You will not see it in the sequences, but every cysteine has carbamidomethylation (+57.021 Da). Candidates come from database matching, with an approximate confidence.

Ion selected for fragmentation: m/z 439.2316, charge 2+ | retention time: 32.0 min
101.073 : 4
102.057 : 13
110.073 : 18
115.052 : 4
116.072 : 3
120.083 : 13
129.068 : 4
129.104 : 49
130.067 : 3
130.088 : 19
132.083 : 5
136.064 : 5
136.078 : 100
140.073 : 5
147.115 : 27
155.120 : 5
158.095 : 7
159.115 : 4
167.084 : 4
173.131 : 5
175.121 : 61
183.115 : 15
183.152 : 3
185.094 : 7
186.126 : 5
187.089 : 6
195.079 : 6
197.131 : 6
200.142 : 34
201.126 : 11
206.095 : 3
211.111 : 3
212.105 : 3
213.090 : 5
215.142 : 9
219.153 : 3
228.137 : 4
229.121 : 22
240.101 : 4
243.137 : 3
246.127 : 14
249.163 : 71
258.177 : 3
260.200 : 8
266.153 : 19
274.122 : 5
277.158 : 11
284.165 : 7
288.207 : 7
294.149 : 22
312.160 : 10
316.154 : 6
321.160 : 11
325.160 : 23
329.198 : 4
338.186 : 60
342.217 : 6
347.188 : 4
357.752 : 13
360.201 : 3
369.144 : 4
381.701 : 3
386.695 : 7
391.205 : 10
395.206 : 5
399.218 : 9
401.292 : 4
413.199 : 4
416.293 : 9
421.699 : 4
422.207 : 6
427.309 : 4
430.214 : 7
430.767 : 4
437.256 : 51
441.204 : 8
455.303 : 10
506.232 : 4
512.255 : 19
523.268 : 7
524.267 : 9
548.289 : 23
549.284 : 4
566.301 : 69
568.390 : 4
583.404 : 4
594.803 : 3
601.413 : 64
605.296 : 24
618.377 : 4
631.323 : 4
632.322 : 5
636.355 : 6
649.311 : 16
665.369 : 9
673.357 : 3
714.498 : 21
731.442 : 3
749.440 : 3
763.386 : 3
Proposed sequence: (pyro)-ETVEVYR
Chance of being right: 75%
Marked peaks: imm(E) (102.06); imm(Y) (136.08); y1-17 (158.10); y1 (175.12); a2 (185.09); b2-18 (195.08); b2 (213.09); a3 (284.17); b3-18 (294.15); b3 (312.16); y2-17 (321.16); y2 (338.19); y3 (437.26); b4 (441.20); y4-18 (548.29); y4 (566.30); y5 (665.37)

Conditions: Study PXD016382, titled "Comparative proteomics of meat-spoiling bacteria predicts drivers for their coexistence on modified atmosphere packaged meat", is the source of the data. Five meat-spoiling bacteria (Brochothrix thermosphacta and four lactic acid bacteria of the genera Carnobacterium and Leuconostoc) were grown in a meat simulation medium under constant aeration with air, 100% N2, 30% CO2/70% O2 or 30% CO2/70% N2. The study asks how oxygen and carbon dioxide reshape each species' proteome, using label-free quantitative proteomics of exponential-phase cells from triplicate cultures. Conditions of this sample: material: bacterial cells; medium: meat simulation medium; time: exponential growth phase. The protein sample was treated with trypsin for digestion. Instrument and fragmentation method: Q Exactive HF-X, HCD.